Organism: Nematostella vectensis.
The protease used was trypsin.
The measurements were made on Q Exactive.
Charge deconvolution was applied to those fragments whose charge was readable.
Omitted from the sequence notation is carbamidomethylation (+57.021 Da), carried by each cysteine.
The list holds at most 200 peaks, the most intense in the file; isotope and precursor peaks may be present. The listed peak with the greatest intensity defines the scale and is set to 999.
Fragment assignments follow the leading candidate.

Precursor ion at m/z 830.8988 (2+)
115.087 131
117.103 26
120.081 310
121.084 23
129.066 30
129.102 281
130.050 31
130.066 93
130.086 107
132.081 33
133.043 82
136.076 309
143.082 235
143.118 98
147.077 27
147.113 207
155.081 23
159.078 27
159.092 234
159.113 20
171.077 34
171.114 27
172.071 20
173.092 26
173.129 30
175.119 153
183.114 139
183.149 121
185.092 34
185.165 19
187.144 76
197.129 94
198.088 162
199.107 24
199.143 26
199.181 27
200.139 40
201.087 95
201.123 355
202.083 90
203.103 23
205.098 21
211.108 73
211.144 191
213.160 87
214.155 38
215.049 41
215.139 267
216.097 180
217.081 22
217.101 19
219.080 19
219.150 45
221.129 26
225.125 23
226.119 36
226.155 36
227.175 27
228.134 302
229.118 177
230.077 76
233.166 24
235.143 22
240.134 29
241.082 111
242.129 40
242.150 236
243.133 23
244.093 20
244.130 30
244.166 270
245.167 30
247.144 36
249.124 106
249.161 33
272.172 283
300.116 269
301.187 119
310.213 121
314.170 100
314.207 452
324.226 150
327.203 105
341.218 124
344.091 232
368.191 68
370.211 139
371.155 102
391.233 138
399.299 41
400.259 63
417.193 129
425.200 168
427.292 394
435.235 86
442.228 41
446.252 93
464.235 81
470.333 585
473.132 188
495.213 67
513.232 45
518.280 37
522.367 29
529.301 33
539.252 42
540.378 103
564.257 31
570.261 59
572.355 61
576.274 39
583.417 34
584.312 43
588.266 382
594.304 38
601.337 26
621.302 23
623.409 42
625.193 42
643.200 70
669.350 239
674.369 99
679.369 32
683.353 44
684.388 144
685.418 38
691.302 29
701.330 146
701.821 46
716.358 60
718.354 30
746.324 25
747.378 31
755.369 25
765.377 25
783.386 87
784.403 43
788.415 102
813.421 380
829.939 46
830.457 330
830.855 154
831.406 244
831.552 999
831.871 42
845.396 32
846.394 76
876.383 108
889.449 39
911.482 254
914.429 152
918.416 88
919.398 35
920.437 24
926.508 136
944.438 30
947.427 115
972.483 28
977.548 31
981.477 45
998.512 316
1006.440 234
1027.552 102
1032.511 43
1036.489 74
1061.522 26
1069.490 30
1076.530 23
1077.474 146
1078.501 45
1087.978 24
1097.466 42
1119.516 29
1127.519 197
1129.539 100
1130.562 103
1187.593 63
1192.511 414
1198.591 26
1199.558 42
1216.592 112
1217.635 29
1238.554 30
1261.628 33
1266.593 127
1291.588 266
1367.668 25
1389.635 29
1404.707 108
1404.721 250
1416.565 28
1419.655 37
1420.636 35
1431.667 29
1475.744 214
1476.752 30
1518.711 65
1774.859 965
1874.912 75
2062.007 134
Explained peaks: 115.087 (a1), 136.076 (Y immonium), 143.082 (b1), 175.119 (y1), 214.155 (a2), 242.150 (b2), 272.172 (y2), 370.211 (b3), 435.235 (y3), 539.252 (y8 2+), 584.312 (b5), 669.350 (y5), 701.330 (y11-H2O 2+), 701.821 (y11-NH3 2+), 747.378 (b6), 783.386 (y6), 914.429 (y7), 1192.511 (y9), 1291.588 (y10), 1389.635 (b11), 1419.655 (y11), 1518.711 (y12)
Peptide candidates:
  (carb)-VVQVDYMNPHYPR: probable, 85%
  anything else: outside chance, 15%
Modifications: carbamylation on the N-terminus
Elemental formula: C74H109N21O21S
Matched intensity: 15%
Bonds covered: 11 of 12
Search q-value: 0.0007
Species: Nematostella vectensis
Precursor neutral mass: 1659.783 Da
Residues the ladder does not order: P9-H10